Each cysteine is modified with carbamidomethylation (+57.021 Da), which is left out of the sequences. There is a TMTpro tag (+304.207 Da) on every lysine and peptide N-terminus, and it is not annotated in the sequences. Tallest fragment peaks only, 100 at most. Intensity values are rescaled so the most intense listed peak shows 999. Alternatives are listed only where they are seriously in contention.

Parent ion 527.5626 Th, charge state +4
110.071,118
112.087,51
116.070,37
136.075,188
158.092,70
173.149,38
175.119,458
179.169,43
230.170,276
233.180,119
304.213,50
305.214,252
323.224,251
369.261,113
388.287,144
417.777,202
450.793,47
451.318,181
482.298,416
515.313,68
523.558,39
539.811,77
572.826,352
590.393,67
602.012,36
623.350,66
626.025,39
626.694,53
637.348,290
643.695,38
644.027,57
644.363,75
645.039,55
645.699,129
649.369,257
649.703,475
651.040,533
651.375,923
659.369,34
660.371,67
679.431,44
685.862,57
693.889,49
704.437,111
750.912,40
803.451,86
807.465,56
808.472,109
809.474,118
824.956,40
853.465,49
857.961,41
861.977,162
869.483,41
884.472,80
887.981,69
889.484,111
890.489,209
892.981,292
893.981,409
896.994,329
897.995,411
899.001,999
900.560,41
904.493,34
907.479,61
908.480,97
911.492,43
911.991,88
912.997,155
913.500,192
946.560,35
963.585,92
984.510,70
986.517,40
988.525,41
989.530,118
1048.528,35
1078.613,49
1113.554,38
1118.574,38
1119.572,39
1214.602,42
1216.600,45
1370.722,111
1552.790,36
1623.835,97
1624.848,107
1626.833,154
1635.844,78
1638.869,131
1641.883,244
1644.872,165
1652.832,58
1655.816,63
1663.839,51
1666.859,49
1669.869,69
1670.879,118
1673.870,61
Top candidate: KYEDEINKR (confidence 0.99)
Formula: C75[13C]21H158N18[15N]6O27 | Calculated mass: 2106.2255 Da | Error: -2.0 ppm | Explained intensity: 24% | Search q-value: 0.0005 | Neutral mass: 2106.221 Da
Peak labels: 175.119 = y1; 304.213 = y2²⁺; 417.777 = y4²⁺; 963.585 = y5; 482.298 = y5²⁺; 1078.613 = y6; 539.811 = y6²⁺; 1370.722 = y8; 685.862 = y8²⁺; 369.261 = b1²⁺; 450.793 = b2²⁺; 515.313 = b3²⁺; 572.826 = b4²⁺; 637.348 = b5²⁺; 693.889 = b6²⁺; 750.912 = b7²⁺; 645.039 = b8³⁺; 158.092 = y1-NH3; 590.393 = y2-NH3; 704.437 = y3-NH3; 946.560 = y5-NH3; 112.087 = imm(R-NH3); 136.075 = imm(Y); 305.214 = whole tag

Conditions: Species sampled: Homo sapiens. Peptides were generated by digestion with trypsin. Peptides were fragmented with HCD and the spectra were recorded on Orbitrap Exploris 480.